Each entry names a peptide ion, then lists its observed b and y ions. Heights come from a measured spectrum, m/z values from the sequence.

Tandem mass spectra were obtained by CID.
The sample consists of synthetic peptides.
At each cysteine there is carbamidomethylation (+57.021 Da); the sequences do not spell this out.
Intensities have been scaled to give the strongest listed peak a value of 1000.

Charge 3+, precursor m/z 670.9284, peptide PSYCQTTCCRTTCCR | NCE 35
248.094 / 1 <y3^2+>; 335.150 / 4 <y2>;
348.155 / 15 <b3>; 349.141 / 3 <y5^2+>;
427.192 / 7 <y6^2+>; 495.180 / 6 <y3>;
507.207 / 38 <y7^2+>; 508.186 / 24 <b4>;
587.223 / 56 <y8^2+>; 596.228 / 13 <y4>;
636.245 / 31 <b5>; 637.746 / 125 <y9^2+>;
657.755 / 14 <b10^2+>; 688.270 / 241 <y10^2+>;
697.276 / 13 <y5>; 708.279 / 2 <b11^2+>;
737.292 / 9 <b6>; 752.300 / 353 <y11^2+>;
758.802 / 4 <b12^2+>; 832.315 / 577 <y12^2+>;
838.340 / 6 <b7>; 853.377 / 2 <y6>;
913.847 / 1000 <y13^2+>; 918.833 / 20 <b14^2+>;
957.363 / 736 <y14^2+>; 998.371 / 3 <b8>;
1158.401 / 2 <b9>; 1173.438 / 1 <y8>

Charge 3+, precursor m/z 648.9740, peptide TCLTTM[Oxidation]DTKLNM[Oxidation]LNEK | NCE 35
262.086 / 89 <b2>; 276.155 / 4 <y2>;
375.170 / 36 <b3>; 382.684 / 3 <y6^2+>;
390.198 / 5 <y3>; 439.226 / 3 <y7^2+>;
476.217 / 14 <b4>; 503.273 / 12 <y8^2+>;
503.282 / 12 <y4>; 534.739 / 6 <b9^2+>;
553.797 / 73 <y9^2+>; 577.265 / 3 <b5>;
591.281 / 11 <b10^2+>; 611.311 / 18 <y10^2+>;
684.828 / 29 <y11^2+>; 721.820 / 5 <b12^2+>;
724.300 / 2 <b6>; 735.352 / 101 <y12^2+>;
764.361 / 16 <y6>; 778.362 / 15 <b13^2+>;
785.876 / 400 <y13^2+>; 835.383 / 9 <b14^2+>;
839.327 / 22 <b7>; 842.418 / 1000 <y14^2+>;
877.445 / 16 <y7>; 899.905 / 8 <b15^2+>;
922.434 / 34 <y15^2+>; 940.375 / 4 <b8>;
1068.470 / 4 <b9>; 1106.587 / 6 <y9>;
1181.554 / 2 <b10>; 1221.614 / 1 <y10>;
1295.597 / 2 <b11>

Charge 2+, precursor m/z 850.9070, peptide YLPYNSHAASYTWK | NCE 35
277.155 / 4 <b2>; 333.192 / 7 <y2>;
374.207 / 1 <b3>; 434.240 / 11 <y3>;
438.206 / 1 <b7^2+>; 482.238 / 2 <y8^2+>;
509.243 / 2 <b9^2+>; 537.271 / 3 <b4>;
552.759 / 1 <b10^2+>; 582.775 / 17 <y10^2+>;
597.303 / 9 <y4>; 634.291 / 2 <b11^2+>;
651.314 / 3 <b5>; 664.307 / 10 <y11^2+>;
684.335 / 26 <y5>; 712.833 / 1000 <y12^2+>;
738.346 / 3 <b6>; 755.372 / 30 <y6>;
769.375 / 24 <y13^2+>; 777.854 / 2 <b13^2+>;
826.409 / 36 <y7>; 875.405 / 10 <b7>;
946.442 / 14 <b8>; 963.468 / 31 <y8>;
1017.479 / 16 <b9>; 1050.500 / 37 <y9>;
1104.511 / 7 <b10>; 1164.543 / 33 <y10>;
1267.574 / 12 <b11>; 1327.607 / 12 <y11>;
1368.622 / 9 <b12>; 1424.659 / 75 <y12>;
1537.743 / 1 <y13>; 1554.701 / 9 <b13>

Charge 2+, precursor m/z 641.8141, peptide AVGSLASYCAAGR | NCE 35
228.134 / 13 <b3>; 232.140 / 114 <y2>;
303.178 / 88 <y3>; 315.166 / 45 <b4>;
349.158 / 2 <y6^2+>; 374.215 / 117 <y4>;
392.674 / 4 <y7^2+>; 428.193 / 151 <y8^2+>;
428.250 / 151 <b5>; 484.735 / 23 <y9^2+>;
499.287 / 168 <b6>; 528.251 / 19 <y10^2+>;
534.245 / 342 <y5>; 556.761 / 221 <y11^2+>;
586.320 / 84 <b7>; 606.296 / 25 <y12^2+>;
697.309 / 408 <y6>; 749.383 / 74 <b8>;
784.341 / 980 <y7>; 855.378 / 1000 <y8>;
909.413 / 44 <b9>; 968.462 / 197 <y9>;
980.451 / 51 <b10>; 1051.488 / 123 <b11>;
1055.494 / 40 <y10>; 1108.509 / 20 <b12>;
1112.515 / 204 <y11>; 1211.584 / 1 <y12>

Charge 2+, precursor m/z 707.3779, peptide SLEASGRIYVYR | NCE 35
201.123 / 27 <b2>; 330.166 / 51 <b3>;
338.182 / 119 <y2>; 351.182 / 57 <b7^2+>;
401.203 / 31 <b4>; 435.253 / 20 <y6^2+>;
437.251 / 110 <y3>; 463.764 / 78 <y7^2+>;
488.235 / 59 <b5>; 489.256 / 29 <b9^2+>;
507.280 / 58 <y8^2+>; 542.799 / 1000 <y9^2+>;
545.257 / 38 <b6>; 600.314 / 266 <y4>;
607.320 / 100 <y10^2+>; 620.322 / 153 <b11^2+>;
663.862 / 197 <y11^2+>; 701.358 / 84 <b7>;
713.398 / 154 <y5>; 814.442 / 101 <b8>;
869.499 / 14 <y6>; 926.521 / 162 <y7>;
977.505 / 215 <b9>; 1013.553 / 28 <y8>;
1076.573 / 441 <b10>; 1084.590 / 5 <y9>;
1213.632 / 21 <y10>; 1239.637 / 572 <b11>;
1326.716 / 7 <y11>

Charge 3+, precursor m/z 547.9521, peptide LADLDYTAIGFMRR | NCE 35
166.114 / 1 <y2^2+>; 175.119 / 5 <y1>;
185.128 / 50 <b2>; 300.155 / 42 <b3>;
305.168 / 1 <y4^2+>; 331.220 / 1 <y2>;
333.679 / 4 <y5^2+>; 390.221 / 3 <y6^2+>;
413.239 / 33 <b4>; 425.739 / 6 <y7^2+>;
462.261 / 4 <y3>; 476.263 / 19 <y8^2+>;
528.266 / 15 <b5>; 557.795 / 48 <y9^2+>;
609.329 / 2 <y4>; 615.308 / 130 <y10^2+>;
666.350 / 2 <y5>; 671.850 / 98 <y11^2+>;
691.330 / 5 <b6>; 729.364 / 1000 <y12^2+>;
734.369 / 4 <b13^2+>; 764.882 / 364 <y13^2+>;
779.435 / 1 <y6>; 792.377 / 4 <b7>;
850.472 / 1 <y7>; 863.415 / 1 <b8>;
951.519 / 1 <y8>; 976.499 / 1 <b9>;
1033.520 / 1 <b10>

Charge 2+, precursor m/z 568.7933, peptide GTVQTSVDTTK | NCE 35
248.160 / 56 <y2>; 258.145 / 71 <b3>;
282.155 / 3 <y5^2+>; 349.208 / 220 <y3>;
376.195 / 5 <y7^2+>; 386.203 / 159 <b4>;
440.225 / 201 <y8^2+>; 464.235 / 1000 <y4>;
487.251 / 285 <b5>; 489.759 / 655 <y9^2+>;
540.283 / 109 <y10^2+>; 563.304 / 294 <y5>;
574.283 / 18 <b6>; 650.336 / 724 <y6>;
673.352 / 404 <b7>; 751.383 / 978 <y7>;
788.378 / 185 <b8>; 879.442 / 595 <y8>;
889.426 / 58 <b9>; 978.510 / 87 <y9>;
990.474 / 107 <b10>

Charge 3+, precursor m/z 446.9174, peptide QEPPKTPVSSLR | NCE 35
175.119 / 26 <y1>; 188.121 / 2 <y3^2+>;
231.637 / 63 <y4^2+>; 258.108 / 141 <b2>;
288.203 / 35 <y2>; 290.658 / 5 <b5^2+>;
329.698 / 642 <y6^2+>; 341.182 / 40 <b6^2+>;
355.161 / 99 <b3>; 375.235 / 96 <y3>;
380.222 / 551 <y7^2+>; 389.708 / 25 <b7^2+>;
439.243 / 30 <b8^2+>; 444.269 / 1 <y8^2+>;
452.214 / 8 <b4>; 462.267 / 711 <y4>;
482.759 / 9 <b9^2+>; 492.795 / 228 <y9^2+>;
541.322 / 1000 <y10^2+>; 561.336 / 109 <y5>;
580.309 / 40 <b5>; 582.817 / 28 <b11^2+>;
605.843 / 30 <y11^2+>; 658.388 / 265 <y6>;
681.357 / 40 <b6>; 759.436 / 39 <y7>;
778.409 / 2 <b7>; 887.531 / 2 <y8>